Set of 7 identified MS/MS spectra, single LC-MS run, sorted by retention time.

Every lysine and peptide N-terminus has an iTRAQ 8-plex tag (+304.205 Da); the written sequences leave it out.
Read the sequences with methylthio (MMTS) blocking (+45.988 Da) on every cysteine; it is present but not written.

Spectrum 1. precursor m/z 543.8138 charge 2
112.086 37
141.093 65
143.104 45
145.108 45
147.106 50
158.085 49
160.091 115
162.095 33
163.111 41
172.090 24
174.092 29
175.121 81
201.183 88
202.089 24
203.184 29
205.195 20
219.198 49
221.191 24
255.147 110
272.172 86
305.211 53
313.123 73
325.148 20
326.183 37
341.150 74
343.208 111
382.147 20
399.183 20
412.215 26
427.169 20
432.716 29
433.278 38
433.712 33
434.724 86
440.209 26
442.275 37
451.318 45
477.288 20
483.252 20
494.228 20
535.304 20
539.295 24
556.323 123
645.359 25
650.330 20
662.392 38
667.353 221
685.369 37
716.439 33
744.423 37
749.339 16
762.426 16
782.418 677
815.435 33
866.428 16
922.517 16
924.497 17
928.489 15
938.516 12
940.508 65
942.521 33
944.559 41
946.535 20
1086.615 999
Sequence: PENVAPR - 0.99
Precursor error: -0.5 ppm
From protein: T-complex protein 1 subunit delta (CCT4, P50991)
Residues whose order the peaks leave open: none
Peaks accounted for:
112.086 37 "Imm-R-NH3"
141.093 65 "unknown"
143.104 45 "unknown"
145.108 45 "unknown"
147.106 50 "unknown"
158.085 49 "unknown"
160.091 115 "unknown"
162.095 33 "unknown"
163.111 41 "unknown"
172.090 24 "unknown"
174.092 29 "unknown"
175.121 81 "y1"
201.183 88 "unknown"
202.089 24 "unknown"
203.184 29 "unknown"
205.195 20 "unknown"
219.198 49 "unknown"
221.191 24 "unknown"
255.147 110 "y2-NH3"
272.172 86 "y2"
305.211 53 "unknown"
313.123 73 "unknown"
325.148 20 "unknown"
326.183 37 "y3-NH3"
341.150 74 "unknown"
343.208 111 "y3"
382.147 20 "unknown"
399.183 20 "unknown"
412.215 26 "unknown"
427.169 20 "unknown"
432.716 29 "unknown"
433.278 38 "unknown"
433.712 33 "unknown"
434.724 86 "unknown"
440.209 26 "unknown"
442.275 37 "y4"
451.318 45 "unknown"
477.288 20 "unknown"
483.252 20 "unknown"
494.228 20 "unknown"
535.304 20 "prec-NH3 2+"
539.295 24 "y5-NH3"
556.323 123 "y5"
645.359 25 "b3"
650.330 20 "unknown"
662.392 38 "unknown"
667.353 221 "y6-H2O"
685.369 37 "y6"
716.439 33 "unknown"
744.423 37 "b4"
749.339 16 "unknown"
762.426 16 "unknown"
782.418 677 "unknown"
815.435 33 "unknown"
866.428 16 "unknown"
922.517 16 "unknown"
924.497 17 "unknown"
928.489 15 "unknown"
938.516 12 "unknown"
940.508 65 "unknown"
942.521 33 "unknown"
944.559 41 "unknown"
946.535 20 "unknown"
1086.615 999 "unknown"

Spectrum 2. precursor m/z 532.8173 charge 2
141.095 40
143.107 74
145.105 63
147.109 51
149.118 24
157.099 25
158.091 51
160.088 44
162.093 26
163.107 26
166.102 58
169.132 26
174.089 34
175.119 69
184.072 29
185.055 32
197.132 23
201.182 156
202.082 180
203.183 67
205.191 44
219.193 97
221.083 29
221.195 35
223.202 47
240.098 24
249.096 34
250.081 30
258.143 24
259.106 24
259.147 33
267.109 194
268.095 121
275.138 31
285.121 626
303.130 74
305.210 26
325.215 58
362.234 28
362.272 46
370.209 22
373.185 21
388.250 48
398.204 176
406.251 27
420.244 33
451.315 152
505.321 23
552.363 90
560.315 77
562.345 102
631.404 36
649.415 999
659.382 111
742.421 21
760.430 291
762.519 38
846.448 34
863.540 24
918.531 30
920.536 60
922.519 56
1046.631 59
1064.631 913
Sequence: TVGLQSR - 0.90
Precursor error: -8.6 ppm
From protein: Very-long-chain 3-oxoacyl-CoA reductase (HSD17B12, Q53GQ0)
Residues whose order the peaks leave open: L4-S6
Peaks accounted for:
141.095 40 "unknown"
143.107 74 "unknown"
145.105 63 "unknown"
147.109 51 "unknown"
149.118 24 "unknown"
157.099 25 "unknown"
158.091 51 "y1-NH3"
160.088 44 "unknown"
162.093 26 "unknown"
163.107 26 "unknown"
166.102 58 "unknown"
169.132 26 "unknown"
174.089 34 "unknown"
175.119 69 "y1"
184.072 29 "unknown"
185.055 32 "unknown"
197.132 23 "unknown"
201.182 156 "unknown"
202.082 180 "unknown"
203.183 67 "unknown"
205.191 44 "unknown"
219.193 97 "unknown"
221.083 29 "unknown"
221.195 35 "unknown"
223.202 47 "unknown"
240.098 24 "unknown"
249.096 34 "unknown"
250.081 30 "unknown"
258.143 24 "unknown"
259.106 24 "unknown"
259.147 33 "unknown"
267.109 194 "unknown"
268.095 121 "unknown"
275.138 31 "unknown"
285.121 626 "unknown"
303.130 74 "unknown"
305.210 26 "intact tag"
325.215 58 "unknown"
362.234 28 "unknown"
362.272 46 "unknown"
370.209 22 "unknown"
373.185 21 "y3-NH3"
388.250 48 "unknown"
398.204 176 "unknown"
406.251 27 "unknown"
420.244 33 "unknown"
451.315 152 "unknown"
505.321 23 "b2"
552.363 90 "unknown"
560.315 77 "y5"
562.345 102 "b3"
631.404 36 "unknown"
649.415 999 "unknown"
659.382 111 "y6"
742.421 21 "unknown"
760.430 291 "unknown"
762.519 38 "unknown"
846.448 34 "unknown"
863.540 24 "unknown"
918.531 30 "unknown"
920.536 60 "unknown"
922.519 56 "unknown"
1046.631 59 "unknown"
1064.631 913 "prec"

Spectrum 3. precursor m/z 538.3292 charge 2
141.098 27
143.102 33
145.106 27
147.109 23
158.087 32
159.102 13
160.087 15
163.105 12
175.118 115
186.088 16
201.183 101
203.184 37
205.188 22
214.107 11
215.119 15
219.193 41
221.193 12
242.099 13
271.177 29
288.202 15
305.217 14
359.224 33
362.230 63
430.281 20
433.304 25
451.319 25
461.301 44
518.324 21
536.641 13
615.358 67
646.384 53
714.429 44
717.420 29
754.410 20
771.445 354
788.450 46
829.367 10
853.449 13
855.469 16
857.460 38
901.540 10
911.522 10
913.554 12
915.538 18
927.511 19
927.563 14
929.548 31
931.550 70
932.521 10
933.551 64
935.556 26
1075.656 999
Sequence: GVGQAAIR - 0.99
Precursor error: -1.3 ppm
From protein: Vinculin (VCL, P18206)
Residues whose order the peaks leave open: none
Peaks accounted for:
141.098 27 "unknown"
143.102 33 "unknown"
145.106 27 "unknown"
147.109 23 "unknown"
158.087 32 "unknown"
159.102 13 "unknown"
160.087 15 "unknown"
163.105 12 "unknown"
175.118 115 "y1"
186.088 16 "unknown"
201.183 101 "unknown"
203.184 37 "unknown"
205.188 22 "unknown"
214.107 11 "unknown"
215.119 15 "unknown"
219.193 41 "unknown"
221.193 12 "unknown"
242.099 13 "unknown"
271.177 29 "y2-NH3"
288.202 15 "y2"
305.217 14 "unknown"
359.224 33 "unknown"
362.230 63 "b1"
430.281 20 "y4"
433.304 25 "a2"
451.319 25 "unknown"
461.301 44 "b2"
518.324 21 "b3"
536.641 13 "unknown"
615.358 67 "y6"
646.384 53 "b4"
714.429 44 "y7"
717.420 29 "b5"
754.410 20 "unknown"
771.445 354 "b6-NH3"
788.450 46 "b6"
829.367 10 "unknown"
853.449 13 "unknown"
855.469 16 "unknown"
857.460 38 "unknown"
901.540 10 "b7"
911.522 10 "unknown"
913.554 12 "unknown"
915.538 18 "unknown"
927.511 19 "unknown"
927.563 14 "unknown"
929.548 31 "unknown"
931.550 70 "unknown"
932.521 10 "unknown"
933.551 64 "unknown"
935.556 26 "unknown"
1075.656 999 "prec"

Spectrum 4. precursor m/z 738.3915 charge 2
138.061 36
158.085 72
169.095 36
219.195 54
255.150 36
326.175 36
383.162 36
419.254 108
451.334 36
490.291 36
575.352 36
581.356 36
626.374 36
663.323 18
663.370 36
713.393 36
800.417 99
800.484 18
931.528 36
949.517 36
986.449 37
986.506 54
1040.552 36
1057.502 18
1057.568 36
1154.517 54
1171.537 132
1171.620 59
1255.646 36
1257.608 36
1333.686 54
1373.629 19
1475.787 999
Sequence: NAADSSVPSAPR - 0.90
Precursor error: +0.1 ppm
From protein: Kunitz-type protease inhibitor 2 (SPINT2, O43291)
Residues whose order the peaks leave open: A3-D4, V7-R12
Peaks accounted for:
138.061 36 "unknown"
158.085 72 "unknown"
169.095 36 "unknown"
219.195 54 "unknown"
255.150 36 "unknown"
326.175 36 "unknown"
383.162 36 "unknown"
419.254 108 "b1"
451.334 36 "unknown"
490.291 36 "b2"
575.352 36 "unknown"
581.356 36 "unknown"
626.374 36 "y6"
663.323 18 "unknown"
663.370 36 "unknown"
713.393 36 "y7"
800.417 99 "y8"
800.484 18 "unknown"
931.528 36 "unknown"
949.517 36 "unknown"
986.449 37 "unknown"
986.506 54 "y10"
1040.552 36 "unknown"
1057.502 18 "unknown"
1057.568 36 "unknown"
1154.517 54 "unknown"
1171.537 132 "unknown"
1171.620 59 "unknown"
1255.646 36 "unknown"
1257.608 36 "unknown"
1333.686 54 "unknown"
1373.629 19 "unknown"
1475.787 999 "unknown"

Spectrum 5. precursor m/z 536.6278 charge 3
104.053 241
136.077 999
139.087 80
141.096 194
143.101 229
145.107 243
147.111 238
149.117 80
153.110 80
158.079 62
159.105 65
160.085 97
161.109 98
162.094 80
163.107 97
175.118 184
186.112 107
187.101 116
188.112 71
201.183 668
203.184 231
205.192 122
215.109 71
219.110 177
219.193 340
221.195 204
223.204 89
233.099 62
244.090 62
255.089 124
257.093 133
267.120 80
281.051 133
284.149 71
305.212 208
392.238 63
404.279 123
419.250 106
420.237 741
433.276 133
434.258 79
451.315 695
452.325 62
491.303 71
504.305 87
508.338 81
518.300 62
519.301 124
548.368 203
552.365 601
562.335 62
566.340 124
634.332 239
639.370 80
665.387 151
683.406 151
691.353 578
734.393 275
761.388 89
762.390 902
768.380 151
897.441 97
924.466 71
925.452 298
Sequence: DVDGAYMTK - 0.90
Precursor error: +8.0 ppm
From protein: Keratin, type II cytoskeletal 1 (KRT1, P04264)
Residues whose order the peaks leave open: none
Peaks accounted for:
104.053 241 "Imm-M"
136.077 999 "Imm-Y"
139.087 80 "unknown"
141.096 194 "unknown"
143.101 229 "unknown"
145.107 243 "unknown"
147.111 238 "unknown"
149.117 80 "unknown"
153.110 80 "unknown"
158.079 62 "unknown"
159.105 65 "unknown"
160.085 97 "unknown"
161.109 98 "unknown"
162.094 80 "unknown"
163.107 97 "unknown"
175.118 184 "unknown"
186.112 107 "unknown"
187.101 116 "unknown"
188.112 71 "unknown"
201.183 668 "unknown"
203.184 231 "unknown"
205.192 122 "unknown"
215.109 71 "unknown"
219.110 177 "unknown"
219.193 340 "unknown"
221.195 204 "unknown"
223.204 89 "unknown"
233.099 62 "unknown"
244.090 62 "DGA internal"
255.089 124 "unknown"
257.093 133 "unknown"
267.120 80 "unknown"
281.051 133 "unknown"
284.149 71 "unknown"
305.212 208 "intact tag"
392.238 63 "unknown"
404.279 123 "unknown"
419.250 106 "unknown"
420.237 741 "b1"
433.276 133 "unknown"
434.258 79 "unknown"
451.315 695 "y1"
452.325 62 "unknown"
491.303 71 "unknown"
504.305 87 "unknown"
508.338 81 "unknown"
518.300 62 "unknown"
519.301 124 "b2"
548.368 203 "unknown"
552.365 601 "y2"
562.335 62 "unknown"
566.340 124 "unknown"
634.332 239 "b3"
639.370 80 "unknown"
665.387 151 "y3-H2O"
683.406 151 "y3"
691.353 578 "b4"
734.393 275 "a5"
761.388 89 "unknown"
762.390 902 "b5"
768.380 151 "unknown"
897.441 97 "unknown"
924.466 71 "unknown"
925.452 298 "b6"

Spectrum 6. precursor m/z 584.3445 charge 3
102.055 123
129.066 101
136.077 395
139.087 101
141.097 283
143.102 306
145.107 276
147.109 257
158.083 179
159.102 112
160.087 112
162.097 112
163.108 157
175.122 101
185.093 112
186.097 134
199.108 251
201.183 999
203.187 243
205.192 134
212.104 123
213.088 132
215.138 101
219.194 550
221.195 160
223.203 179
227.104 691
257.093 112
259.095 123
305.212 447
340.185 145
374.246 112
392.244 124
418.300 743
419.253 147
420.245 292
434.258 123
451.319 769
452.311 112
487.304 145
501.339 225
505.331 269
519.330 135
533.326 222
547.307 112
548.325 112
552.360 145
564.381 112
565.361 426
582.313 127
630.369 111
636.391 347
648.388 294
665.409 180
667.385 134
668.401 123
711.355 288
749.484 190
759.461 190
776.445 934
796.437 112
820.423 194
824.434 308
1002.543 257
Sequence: LTEQPELANK - 0.99
Precursor error: +1.7 ppm
From protein: Dihydrofolate reductase (DHFR, P00374)
Residues whose order the peaks leave open: T2-E3, P5-E6, L7-A8
Peaks accounted for:
102.055 123 "Imm-E"
129.066 101 "unknown"
136.077 395 "unknown"
139.087 101 "unknown"
141.097 283 "unknown"
143.102 306 "unknown"
145.107 276 "unknown"
147.109 257 "unknown"
158.083 179 "unknown"
159.102 112 "unknown"
160.087 112 "unknown"
162.097 112 "unknown"
163.108 157 "unknown"
175.122 101 "unknown"
185.093 112 "unknown"
186.097 134 "unknown"
199.108 251 "unknown"
201.183 999 "unknown"
203.187 243 "unknown"
205.192 134 "unknown"
212.104 123 "unknown"
213.088 132 "unknown"
215.138 101 "unknown"
219.194 550 "unknown"
221.195 160 "unknown"
223.203 179 "unknown"
227.104 691 "unknown"
257.093 112 "unknown"
259.095 123 "unknown"
305.212 447 "intact tag"
340.185 145 "PEL internal"
374.246 112 "unknown"
392.244 124 "unknown"
418.300 743 "b1"
419.253 147 "unknown"
420.245 292 "unknown"
434.258 123 "unknown"
451.319 769 "y1"
452.311 112 "unknown"
487.304 145 "unknown"
501.339 225 "b2-H2O"
505.331 269 "unknown"
519.330 135 "unknown"
533.326 222 "unknown"
547.307 112 "unknown"
548.325 112 "unknown"
552.360 145 "unknown"
564.381 112 "unknown"
565.361 426 "y2"
582.313 127 "unknown"
630.369 111 "unknown"
636.391 347 "unknown"
648.388 294 "b3"
665.409 180 "unknown"
667.385 134 "unknown"
668.401 123 "unknown"
711.355 288 "unknown"
749.484 190 "y4"
759.461 190 "unknown"
776.445 934 "b4"
796.437 112 "unknown"
820.423 194 "unknown"
824.434 308 "unknown"
1002.543 257 "b6"

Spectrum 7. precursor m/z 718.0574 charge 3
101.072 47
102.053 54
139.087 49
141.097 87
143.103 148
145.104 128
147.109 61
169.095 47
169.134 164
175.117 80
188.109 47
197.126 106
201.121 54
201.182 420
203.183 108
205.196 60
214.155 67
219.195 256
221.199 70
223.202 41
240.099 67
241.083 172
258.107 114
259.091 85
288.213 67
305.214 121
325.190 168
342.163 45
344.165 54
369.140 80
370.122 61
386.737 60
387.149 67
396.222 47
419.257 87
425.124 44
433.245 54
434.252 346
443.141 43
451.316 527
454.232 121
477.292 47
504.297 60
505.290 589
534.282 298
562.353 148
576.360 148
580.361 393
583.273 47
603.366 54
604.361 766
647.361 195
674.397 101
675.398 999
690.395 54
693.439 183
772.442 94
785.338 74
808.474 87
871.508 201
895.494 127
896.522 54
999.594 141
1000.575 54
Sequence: EAVAPVQEESDLEK - 0.99
Precursor error: -0.8 ppm
From protein: Cytoplasmic dynein 1 intermediate chain 2 (DYNC1I2, Q13409)
Residues whose order the peaks leave open: none
Peaks accounted for:
101.072 47 "unknown"
102.053 54 "Imm-E"
139.087 49 "unknown"
141.097 87 "unknown"
143.103 148 "unknown"
145.104 128 "unknown"
147.109 61 "unknown"
169.095 47 "AP internal"
169.134 164 "PV-CO internal"
175.117 80 "unknown"
188.109 47 "unknown"
197.126 106 "PV internal"
201.121 54 "unknown"
201.182 420 "unknown"
203.183 108 "unknown"
205.196 60 "unknown"
214.155 67 "unknown"
219.195 256 "unknown"
221.199 70 "unknown"
223.202 41 "unknown"
240.099 67 "unknown"
241.083 172 "EE-H2O internal"
258.107 114 "QE internal"
259.091 85 "EE internal"
288.213 67 "unknown"
305.214 121 "intact tag"
325.190 168 "unknown"
342.163 45 "unknown"
344.165 54 "unknown"
369.140 80 "QEE-H2O internal"
370.122 61 "unknown"
386.737 60 "unknown"
387.149 67 "QEE internal"
396.222 47 "y4-NH3 2+"
419.257 87 "unknown"
425.124 44 "unknown"
433.245 54 "unknown"
434.252 346 "b1"
443.141 43 "unknown"
451.316 527 "y1"
454.232 121 "unknown"
477.292 47 "a2"
504.297 60 "unknown"
505.290 589 "b2"
534.282 298 "unknown"
562.353 148 "y2-H2O"
576.360 148 "a3"
580.361 393 "y2"
583.273 47 "PVQEE internal"
603.366 54 "unknown"
604.361 766 "b3"
647.361 195 "unknown"
674.397 101 "unknown"
675.398 999 "b4"
690.395 54 "unknown"
693.439 183 "y3"
772.442 94 "b5"
785.338 74 "unknown"
808.474 87 "y4"
871.508 201 "b6"
895.494 127 "y5"
896.522 54 "unknown"
999.594 141 "b7"
1000.575 54 "unknown"

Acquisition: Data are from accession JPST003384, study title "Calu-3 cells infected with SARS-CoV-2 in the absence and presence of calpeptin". The biological material was derived from Homo sapiens. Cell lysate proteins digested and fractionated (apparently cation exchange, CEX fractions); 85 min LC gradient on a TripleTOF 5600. The peptides come from proteins digested with trypsin. The instrument in this experiment was TripleTOF 5600.